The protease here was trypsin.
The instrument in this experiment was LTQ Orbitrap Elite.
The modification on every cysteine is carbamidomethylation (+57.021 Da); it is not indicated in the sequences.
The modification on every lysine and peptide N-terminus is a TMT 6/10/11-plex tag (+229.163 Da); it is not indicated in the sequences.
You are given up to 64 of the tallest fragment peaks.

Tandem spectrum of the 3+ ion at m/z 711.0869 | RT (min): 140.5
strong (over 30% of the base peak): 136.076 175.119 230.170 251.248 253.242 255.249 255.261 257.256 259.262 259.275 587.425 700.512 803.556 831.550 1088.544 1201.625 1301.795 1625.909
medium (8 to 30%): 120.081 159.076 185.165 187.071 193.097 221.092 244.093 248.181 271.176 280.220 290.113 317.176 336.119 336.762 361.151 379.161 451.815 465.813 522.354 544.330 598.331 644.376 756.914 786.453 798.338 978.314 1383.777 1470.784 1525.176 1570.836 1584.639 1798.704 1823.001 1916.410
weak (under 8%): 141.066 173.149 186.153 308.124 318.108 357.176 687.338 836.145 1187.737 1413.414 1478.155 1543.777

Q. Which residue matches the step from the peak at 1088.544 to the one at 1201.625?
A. Gap 113.081: leucine or isoleucine (L/I), residue mass 113.084.

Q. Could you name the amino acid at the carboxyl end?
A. Arginine (R).

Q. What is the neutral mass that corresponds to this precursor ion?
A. In daltons, 2130.239, from (m/z − 1.00728) × 3.

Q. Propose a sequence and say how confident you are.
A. KIMVLGSNWQEVLR
Confidence: secure
Other contenders: -

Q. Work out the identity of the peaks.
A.
- 175.119: y1
- 230.170: intact tag
- 271.176: y2-NH3
- 357.176: internal QEV
- 465.813: b4 2+
- 522.354: b5 2+
- 587.425: b1
- 644.376: y5
- 700.512: b2
- 803.556: a3
- 831.550: b3
- 1088.544: y9
- 1201.625: y10
- 1301.795: b8

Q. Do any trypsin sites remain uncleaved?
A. 1 missed, following K1.

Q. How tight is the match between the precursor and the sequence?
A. Compared with the calculated m/z (711.0869), the error amounts to 0.0 ppm.